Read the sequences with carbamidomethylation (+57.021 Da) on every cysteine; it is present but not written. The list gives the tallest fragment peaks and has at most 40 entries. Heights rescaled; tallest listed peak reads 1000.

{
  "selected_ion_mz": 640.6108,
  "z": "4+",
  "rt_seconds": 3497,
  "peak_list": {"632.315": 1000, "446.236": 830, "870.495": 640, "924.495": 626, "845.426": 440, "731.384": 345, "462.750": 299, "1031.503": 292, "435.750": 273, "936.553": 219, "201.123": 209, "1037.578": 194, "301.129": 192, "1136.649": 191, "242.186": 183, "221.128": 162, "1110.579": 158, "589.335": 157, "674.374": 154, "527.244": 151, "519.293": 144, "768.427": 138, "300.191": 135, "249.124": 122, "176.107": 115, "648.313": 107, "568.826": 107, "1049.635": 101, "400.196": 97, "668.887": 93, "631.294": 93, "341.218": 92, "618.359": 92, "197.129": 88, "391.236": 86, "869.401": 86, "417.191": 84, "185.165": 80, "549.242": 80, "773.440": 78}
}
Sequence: IKPSNIDVGADLTVVLPTHPTPFK (prob. 90%)
Elemental formula: C118H191N29O34 | Mass error: +1.3 ppm | Explained intensity: 32% | Bond coverage: 10 of 23 | From protein: Apolipophorin (PSYICH_LOCUS3168, A0A9P0CET2) | Residues: 1353-1376 | Taxon: Psylliodes chrysocephalus | Measured neutral mass: 2558.414 Da | Specificity: one end was not made by the enzyme | Residues the ladder does not order: I1-K2, P3-D7, V8-D11, P17-H19, P20-T21, P22-K24
Ion assignments: 391.24 -> y3, 589.34 -> y5, 924.50 -> y8, 462.75 -> y8(2+), 1037.58 -> y9, 519.29 -> y9(2+), 1136.65 -> y10, 568.83 -> y10(2+), 618.36 -> y11(2+), 668.89 -> y12(2+), 242.19 -> b2, 768.43 -> b7, 1110.58 -> b11, 300.19 -> internal TVV, 527.24 -> internal PSNID

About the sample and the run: Sample origin: Psylliodes chrysocephalus. The sample: material: whole body, adult females (pool of 4). Proteins were cut into peptides with trypsin. Instrument: Q Exactive, HCD.